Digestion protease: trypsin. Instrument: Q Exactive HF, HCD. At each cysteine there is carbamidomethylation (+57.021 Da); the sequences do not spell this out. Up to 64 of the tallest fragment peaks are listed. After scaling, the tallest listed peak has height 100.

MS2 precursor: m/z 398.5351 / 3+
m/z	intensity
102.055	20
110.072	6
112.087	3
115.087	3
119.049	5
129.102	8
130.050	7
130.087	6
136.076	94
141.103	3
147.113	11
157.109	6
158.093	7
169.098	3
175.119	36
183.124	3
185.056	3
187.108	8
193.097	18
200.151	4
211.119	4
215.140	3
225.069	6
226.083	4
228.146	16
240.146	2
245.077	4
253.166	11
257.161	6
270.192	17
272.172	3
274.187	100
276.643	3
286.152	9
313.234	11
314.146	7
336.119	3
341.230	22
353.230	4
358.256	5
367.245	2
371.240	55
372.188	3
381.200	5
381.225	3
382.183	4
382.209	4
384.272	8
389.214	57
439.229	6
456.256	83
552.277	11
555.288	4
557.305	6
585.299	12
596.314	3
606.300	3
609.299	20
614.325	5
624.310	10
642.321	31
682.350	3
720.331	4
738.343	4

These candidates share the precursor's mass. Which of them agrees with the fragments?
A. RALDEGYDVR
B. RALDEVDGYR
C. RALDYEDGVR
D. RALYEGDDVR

(A)

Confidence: very strong, 99%
Identified fragments: y(2) (274.187) | imm. Y (136.076) | b(4) (456.256) | y(3) (389.214) | y(1) (175.119) | b(6) (642.321) | b(3) (341.230) | y(5) (609.299) | imm. E (102.055) | b(2) (228.146) | b(5) (585.299) | y(4) (552.277) | a(3) (313.234) | b(6)-H2O (624.310) | y(1)-NH3 (158.093) | a(5) (557.305) | b(4)-NH3 (439.229) | y(2)-NH3 (257.161) | y(1)-H2O (157.109) | a(6) (614.325) | b(2)-NH3 (211.119) | a(2) (200.151) | y(6)-H2O (720.331) | DE internal (245.077) | y(6) (738.343) | GYD internal (336.119) | y(3)-NH3 (372.188) | y(4)^2 (276.643) | imm. R-NH3 (112.087)